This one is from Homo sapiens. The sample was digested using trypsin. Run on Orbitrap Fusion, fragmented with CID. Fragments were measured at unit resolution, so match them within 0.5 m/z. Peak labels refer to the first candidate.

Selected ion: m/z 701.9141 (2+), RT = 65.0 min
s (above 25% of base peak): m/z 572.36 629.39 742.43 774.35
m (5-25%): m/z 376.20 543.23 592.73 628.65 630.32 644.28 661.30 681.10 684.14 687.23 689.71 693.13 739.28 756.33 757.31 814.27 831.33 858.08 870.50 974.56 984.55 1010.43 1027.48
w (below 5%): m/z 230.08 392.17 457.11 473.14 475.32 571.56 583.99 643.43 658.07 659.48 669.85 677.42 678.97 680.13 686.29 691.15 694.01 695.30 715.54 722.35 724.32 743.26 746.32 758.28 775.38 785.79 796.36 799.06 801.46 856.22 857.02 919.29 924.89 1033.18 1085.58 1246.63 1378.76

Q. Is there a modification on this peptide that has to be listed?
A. Yes, namely a TMT 6/10/11-plex tag on K11.

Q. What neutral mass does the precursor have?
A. 1401.814 Da. Working: subtract the proton mass 1.00728 from the m/z, then multiply by 2.

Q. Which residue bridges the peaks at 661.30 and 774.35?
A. The spacing comes out at 113.05. That corresponds to leucine or isoleucine (L/I), residue mass 113.08.

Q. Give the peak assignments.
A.
376.20,y1+ +K[+229.1629]
475.32,y2+ +V
572.36,y3+ +P
629.39,y4+ +G
742.43,y5+ +I
870.50,y6+ +Q
984.55,y7+ +N
1085.58,y8+ +T
543.23,y8++
661.30,b6+
774.35,b7+ +I
831.33,b8+ +G
1027.48,b10+ +PV
644.28,b6-NH3+
756.33,b7-H2O+
757.31,b7-NH3+
814.27,b8-NH3+
1010.43,b10-NH3+
746.32,a7+
693.13,parent-H2O++
630.32,y4+ iso1
743.26,y5+ iso1
758.28,b7-NH3+ iso1
775.38,b7+ iso1

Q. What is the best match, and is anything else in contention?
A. FAVTNQIGPVK[+229.1629] 99%

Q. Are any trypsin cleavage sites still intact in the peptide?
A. No.

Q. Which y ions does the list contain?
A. y1, y2, y3, y4, y5, y6, y7 and y8.

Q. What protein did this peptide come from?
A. Nidogen-2 (NID2, Q14112), residues 742 to 752.

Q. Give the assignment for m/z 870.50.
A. It is y6+ at m/z 870.50: the last 6 residues (QIGPVK), charge 1+.